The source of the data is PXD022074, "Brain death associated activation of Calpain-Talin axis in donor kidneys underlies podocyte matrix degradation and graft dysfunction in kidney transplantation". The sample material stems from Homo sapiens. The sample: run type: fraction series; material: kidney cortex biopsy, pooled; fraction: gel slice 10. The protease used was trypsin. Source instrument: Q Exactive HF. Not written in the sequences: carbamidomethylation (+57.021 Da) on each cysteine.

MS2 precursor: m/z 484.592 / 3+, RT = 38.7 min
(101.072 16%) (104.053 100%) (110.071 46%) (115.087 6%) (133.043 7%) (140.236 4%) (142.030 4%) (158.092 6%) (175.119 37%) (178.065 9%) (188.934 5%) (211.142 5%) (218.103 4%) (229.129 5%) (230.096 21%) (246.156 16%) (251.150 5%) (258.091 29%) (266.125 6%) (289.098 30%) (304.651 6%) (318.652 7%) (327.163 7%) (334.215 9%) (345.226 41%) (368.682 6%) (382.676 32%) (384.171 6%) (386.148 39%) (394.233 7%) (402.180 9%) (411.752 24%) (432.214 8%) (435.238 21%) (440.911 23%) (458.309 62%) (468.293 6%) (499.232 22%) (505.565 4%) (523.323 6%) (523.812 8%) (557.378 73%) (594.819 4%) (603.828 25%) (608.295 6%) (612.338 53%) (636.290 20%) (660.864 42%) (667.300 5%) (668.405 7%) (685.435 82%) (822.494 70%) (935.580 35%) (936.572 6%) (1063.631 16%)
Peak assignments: 175.119 -> y_1, 246.156 -> y_2, 345.226 -> y_3, 458.309 -> y_4, 557.378 -> y_5, 685.435 -> y_6, 822.494 -> y_7, 411.752 -> y_7++, 935.580 -> y_8, 468.293 -> y_8++, 1063.631 -> y_9, 612.338 -> y_10++, 660.864 -> y_11++, 440.911 -> y_11+++, 384.171 -> b_6++, 158.092 -> y_1-NH3, 229.129 -> y_2-NH3, 668.405 -> y_6-NH3, 523.812 -> y_9-NH3++, 603.828 -> y_10-NH3++, 230.096 -> PC-CO internal, 251.150 -> LH internal, 258.091 -> PC internal, 266.125 -> HQ internal, 289.098 -> CQ internal, 386.148 -> PCQ internal, 402.180 -> CQL internal, 499.232 -> PCQL internal, 636.290 -> PCQLH internal, 101.072 -> immonium Q, 104.053 -> immonium M, 110.071 -> immonium H, 133.043 -> immonium C(cam)
Leading candidate: MPCQLHQVIVAR - very high, 99%
Modifications: only the fixed ones
Chemical formula: C62H106N20O16S2
Theoretical neutral mass: 1450.7537 Da
Backbone bonds with an ion: 11 of 11
Organism: Homo sapiens
Precursor neutral mass: 1450.754 Da
Residues the ladder does not order: none